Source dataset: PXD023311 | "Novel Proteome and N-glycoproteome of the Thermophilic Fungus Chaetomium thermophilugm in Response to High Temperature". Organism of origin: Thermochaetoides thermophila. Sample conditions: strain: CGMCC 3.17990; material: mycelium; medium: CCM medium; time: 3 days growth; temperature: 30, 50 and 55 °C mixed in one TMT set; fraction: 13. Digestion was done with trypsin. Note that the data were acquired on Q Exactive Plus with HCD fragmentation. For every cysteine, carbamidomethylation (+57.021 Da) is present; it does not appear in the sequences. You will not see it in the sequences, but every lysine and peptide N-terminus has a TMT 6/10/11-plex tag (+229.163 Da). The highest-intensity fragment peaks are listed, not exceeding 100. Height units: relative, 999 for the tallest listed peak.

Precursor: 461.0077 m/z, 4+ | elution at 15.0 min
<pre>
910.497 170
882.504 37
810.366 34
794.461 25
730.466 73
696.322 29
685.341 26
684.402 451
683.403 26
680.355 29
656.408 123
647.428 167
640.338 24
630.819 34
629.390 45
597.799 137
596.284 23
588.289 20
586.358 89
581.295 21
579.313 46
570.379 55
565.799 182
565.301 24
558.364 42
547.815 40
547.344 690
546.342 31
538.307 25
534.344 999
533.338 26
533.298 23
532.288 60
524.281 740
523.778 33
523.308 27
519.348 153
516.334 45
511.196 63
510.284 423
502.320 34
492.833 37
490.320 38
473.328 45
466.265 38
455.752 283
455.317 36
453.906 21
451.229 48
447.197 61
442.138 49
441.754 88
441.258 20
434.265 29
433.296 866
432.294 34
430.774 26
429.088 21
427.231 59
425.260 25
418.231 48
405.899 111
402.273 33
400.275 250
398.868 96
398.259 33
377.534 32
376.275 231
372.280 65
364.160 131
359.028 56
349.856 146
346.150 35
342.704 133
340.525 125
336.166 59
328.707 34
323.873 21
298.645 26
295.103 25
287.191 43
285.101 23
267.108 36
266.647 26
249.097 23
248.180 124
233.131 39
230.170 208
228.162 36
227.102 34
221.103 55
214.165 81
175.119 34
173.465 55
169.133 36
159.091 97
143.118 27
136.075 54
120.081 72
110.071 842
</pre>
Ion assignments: y1 +K at 376.275, y2 +G at 433.296, y3 +T at 534.344, y4 +I at 647.428, y5 +M[+15.9949] at 794.461, y6(2+) +H at 466.265, y8(2+) +PE at 579.313, b1 +G at 287.191, b2 +L at 400.275, b3 +F at 547.344, b4 +H at 684.402, b4(2+) at 342.704, b6 +PE at 910.497, b6(2+) at 455.752, b7(2+) +H at 524.281, b7(3+) at 349.856, b8(2+) +M[+15.9949] at 597.799, b8(3+) at 398.868, y3-H2O at 516.334, y5-CH4SO at 730.466, y6-CH4SO(2+) at 434.265, a2 at 372.280, a3 at 519.348, a4 at 656.408, a6 at 882.504, int PE at 227.102, int EH-H2O at 249.097, int EH at 267.108, int HM[+15.9949] at 285.101, int HPE-H2O at 346.150, int HPE at 364.160, int PEHM[+15.9949] at 511.196, immonium H at 110.071, immonium F at 120.081, tag ion at 230.170
Best candidate: GLFHPEHM[+15.9949]ITGK (99%)
Molecular formula: C78[13C]8H135N19[15N]2O21S
Precursor mass error: -2.9 ppm
Intensity explained: 69%
Bonds covered: 10 of 11
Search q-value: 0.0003
Order not shown by the fragments: P5-E6